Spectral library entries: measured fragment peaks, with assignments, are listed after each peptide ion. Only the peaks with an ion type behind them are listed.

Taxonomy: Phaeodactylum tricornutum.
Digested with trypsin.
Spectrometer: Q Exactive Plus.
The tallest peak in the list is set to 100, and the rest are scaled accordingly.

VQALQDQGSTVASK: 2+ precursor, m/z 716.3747
picco 228.13: 100 (b2+)
picco 299.17: 70 (b3+)
picco 129.10: 36 (y1-H2O+)
picco 1204.61: 34 (y12+)
picco 211.11: 26 (b2-NH3+)
picco 305.18: 22 (y3+)
picco 892.43: 21 (y9+)
picco 649.35: 20 (y7+)
picco 147.11: 20 (y1+)
picco 1020.49: 19 (y10+)
picco 1133.57: 18 (y11+)
picco 234.14: 17 (y2+)
picco 1003.46: 16 (y10-NH3+)
picco 101.07: 14 (immonium Q)
picco 130.09: 13 (y1-NH3+)
picco 313.19: 12 (int(QAL))
picco 760.38: 12 (y8-NH3+)
picco 777.40: 11 (y8+)
picco 505.30: 6 (y5+)
picco 242.15: 6 (int(LQ))
picco 185.13: 5 (int(AL))
picco 200.14: 5 (a2+)
picco 1187.57: 4 (y12-NH3+)
picco 501.74: 4 (y10-H2O++)
picco 592.33: 4 (y6+)
picco 428.21: 4 (int(ALQD))
picco 200.10: 4 (int(QA))
picco 201.12: 4 (int(TV))
picco 404.25: 4 (y4+)
picco 372.15: 3 (int(QDQ))
picco 157.13: 3 (int(AL-CO))
picco 282.14: 3 (b3-NH3+)
Reliability: near certain

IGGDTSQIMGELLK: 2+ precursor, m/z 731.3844
picco 690.38: 100 (y6+)
picco 129.10: 87 (y1-H2O+)
picco 171.11: 76 (b2+)
picco 147.11: 70 (y1+)
picco 803.47: 70 (y7+)
picco 1018.56: 63 (y9+)
picco 559.34: 62 (y5+)
picco 1348.67: 60 (y13+)
picco 101.07: 50 (immonium Q)
picco 143.12: 49 (a2+)
picco 260.20: 40 (y2+)
picco 130.09: 39 (y1-NH3+)
picco 343.16: 34 (b4+)
picco 228.13: 33 (b3+)
picco 931.53: 32 (y8+)
picco 1119.60: 31 (y10+)
picco 373.28: 29 (y3+)
picco 331.12: 28 (int(GGDT))
picco 914.50: 24 (y8-NH3+)
picco 102.06: 23 (immonium E)
picco 230.08: 23 (int(GGD))
picco 300.15: 20 (int(GEL))
picco 1291.65: 18 (y12+)
picco 431.19: 17 (int(IMGE))
picco 659.30: 16 (b7+)
picco 318.11: 15 (int(MGE))
picco 641.29: 13 (b7-H2O+)
picco 329.18: 12 (int(SQI))
picco 502.32: 10 (y4+)
picco 444.21: 10 (b5+)
picco 1001.52: 10 (y9-NH3+)
Reliability: near certain